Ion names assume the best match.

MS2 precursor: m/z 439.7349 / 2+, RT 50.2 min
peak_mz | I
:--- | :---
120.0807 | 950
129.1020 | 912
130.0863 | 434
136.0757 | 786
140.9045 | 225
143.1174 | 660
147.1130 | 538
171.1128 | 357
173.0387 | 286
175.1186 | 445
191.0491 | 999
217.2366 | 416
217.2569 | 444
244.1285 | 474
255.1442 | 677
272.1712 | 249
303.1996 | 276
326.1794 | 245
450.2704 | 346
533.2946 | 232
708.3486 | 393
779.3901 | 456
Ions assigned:
  120.0807 F immonium
  129.1020 y1-H2O
  143.1174 a2
  147.1130 y1
  779.3901 y7
  130.0863 y1-NH3
  708.3486 y6
  171.1128 b2
  450.2704 y4
  303.1996 y3
Shortlist:
1. VAEEFGVK (99%)
Modifications: none
Elemental formula: C40H63N9O13
Theoretical neutral mass: 877.4545 Da
Intensity explained: 49%
Bonds covered: 5 of 7
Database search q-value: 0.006
Source protein: Glutamine synthetase (KXV57_001995, A0A9P8N8K8)
Residues: 227-234
Organism: Aspergillus fumigatus
Precursor neutral mass: 877.455 Da
Order not fixed by the main ion series: G6-V7

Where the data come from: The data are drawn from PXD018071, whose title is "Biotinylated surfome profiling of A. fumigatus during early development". The biological material was derived from Aspergillus fumigatus CEA10. Sample conditions: strain: CEA10; extract: SDS buffer extract. Enzyme: trypsin. Spectrometer: Q Exactive HF.